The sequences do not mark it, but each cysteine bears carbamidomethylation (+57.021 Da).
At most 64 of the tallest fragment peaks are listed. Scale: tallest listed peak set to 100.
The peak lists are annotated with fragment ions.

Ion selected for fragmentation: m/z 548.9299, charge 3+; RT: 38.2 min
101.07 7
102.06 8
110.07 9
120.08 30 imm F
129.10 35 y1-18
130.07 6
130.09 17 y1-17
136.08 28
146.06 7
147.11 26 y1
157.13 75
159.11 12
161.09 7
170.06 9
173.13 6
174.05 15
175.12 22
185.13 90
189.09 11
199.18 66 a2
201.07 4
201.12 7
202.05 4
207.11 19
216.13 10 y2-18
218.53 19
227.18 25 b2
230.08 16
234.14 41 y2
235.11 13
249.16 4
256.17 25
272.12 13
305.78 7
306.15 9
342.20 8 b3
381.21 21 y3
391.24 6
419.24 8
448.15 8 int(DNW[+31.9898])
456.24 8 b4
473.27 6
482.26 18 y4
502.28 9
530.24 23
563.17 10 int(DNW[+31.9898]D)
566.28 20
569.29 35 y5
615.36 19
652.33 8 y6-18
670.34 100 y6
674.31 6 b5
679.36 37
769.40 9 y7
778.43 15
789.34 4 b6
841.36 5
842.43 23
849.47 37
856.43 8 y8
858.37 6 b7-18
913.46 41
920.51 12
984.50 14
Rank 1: LLDNW[+31.9898]DSVTSTFSK
Confidence: 90%
Theoretical neutral mass: 1643.7679 Da | Protein match: Apolipoprotein A-I (APOA1, P02647) | Location: 70-83 | Taxon: Homo sapiens | Order not shown by the fragments: none

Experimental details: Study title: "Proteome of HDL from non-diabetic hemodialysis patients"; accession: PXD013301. Species sampled: Homo sapiens. The proteins underwent trypsin digestion. Measurements were performed with Q Exactive as the instrument.